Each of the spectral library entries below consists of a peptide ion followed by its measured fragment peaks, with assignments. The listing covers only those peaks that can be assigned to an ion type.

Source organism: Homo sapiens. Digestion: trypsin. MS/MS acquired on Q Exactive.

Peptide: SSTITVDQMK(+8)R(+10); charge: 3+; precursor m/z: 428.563
[
101.071 → 243 [imm. Q]
147.077 → 477 [a2]
157.061 → 71 [b2-H2O]
173.129 → 758 [TV-CO internal]
175.072 → 216 [b2]
185.127 → 486 [y1]
187.144 → 999 [TI-CO internal]
197.128 → 93 [TI-H2O internal]
201.124 → 140 [TV internal]
215.139 → 224 [TI internal]
244.093 → 68 [DQ internal]
258.109 → 134 [b3-H2O]
282.158 → 121 [y4-NH3^2+]
321.236 → 124 [y2]
348.185 → 167 [y5^2+]
397.720 → 125 [y6^2+]
448.243 → 260 [y7^2+]
452.278 → 150 [y3]
580.336 → 287 [y4]
695.362 → 596 [y5]
794.432 → 194 [y6]
895.479 → 299 [y7]
]
Confidence: very high, 99%

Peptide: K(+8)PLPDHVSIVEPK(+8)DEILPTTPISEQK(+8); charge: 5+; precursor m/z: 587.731
[
211.144 → 282 [PL internal]
217.082 → 139 [SE internal]
234.169 → 327 [b2]
265.176 → 223 [y2-H2O]
266.159 → 392 [y2-NH3]
283.186 → 354 [y2]
345.141 → 136 [SEQ internal]
347.255 → 177 [b3]
348.699 → 243 [b6^2+]
355.202 → 862 [y6^2+]
398.233 → 180 [b7^2+]
432.743 → 194 [b8-H2O^2+]
441.751 → 299 [b8^2+]
499.260 → 864 [y4]
547.826 → 148 [b10^2+]
559.332 → 155 [b5]
591.322 → 373 [PK(+8)DEI internal]
612.346 → 487 [y5]
696.391 → 254 [b6]
704.405 → 422 [PK(+8)DEIL internal]
709.398 → 999 [y6]
810.445 → 149 [y7]
850.962 → 144 [b15^2+]
907.499 → 166 [b16^2+]
1223.689 → 474 [b11]
]
Confidence: very high, 99%